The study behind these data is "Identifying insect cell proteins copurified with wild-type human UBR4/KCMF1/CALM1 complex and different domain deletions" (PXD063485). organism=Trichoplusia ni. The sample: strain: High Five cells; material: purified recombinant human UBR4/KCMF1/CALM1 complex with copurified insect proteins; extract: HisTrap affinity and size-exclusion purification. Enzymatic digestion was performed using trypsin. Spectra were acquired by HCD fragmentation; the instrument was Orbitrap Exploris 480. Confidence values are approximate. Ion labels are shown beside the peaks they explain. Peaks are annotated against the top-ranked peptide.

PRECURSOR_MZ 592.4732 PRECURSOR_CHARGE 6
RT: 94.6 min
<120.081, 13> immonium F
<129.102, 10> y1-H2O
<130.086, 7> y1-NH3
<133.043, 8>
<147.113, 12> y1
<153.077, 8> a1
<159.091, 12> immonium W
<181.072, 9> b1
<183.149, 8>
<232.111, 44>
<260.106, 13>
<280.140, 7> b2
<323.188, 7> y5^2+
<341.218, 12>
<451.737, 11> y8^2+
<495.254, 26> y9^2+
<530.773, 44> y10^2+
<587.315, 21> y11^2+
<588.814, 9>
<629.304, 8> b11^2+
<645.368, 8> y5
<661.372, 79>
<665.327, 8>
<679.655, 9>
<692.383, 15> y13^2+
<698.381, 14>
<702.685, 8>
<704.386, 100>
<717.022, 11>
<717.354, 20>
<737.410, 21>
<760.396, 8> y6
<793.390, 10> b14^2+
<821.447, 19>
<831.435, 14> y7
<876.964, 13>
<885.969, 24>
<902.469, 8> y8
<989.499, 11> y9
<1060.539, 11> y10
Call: (+43.01)-HVLEGHDRGVNWAAFHPSLPLIASAADDRQVK
Posterior probability: 40%
Precursor neutral mass: 3548.796 Da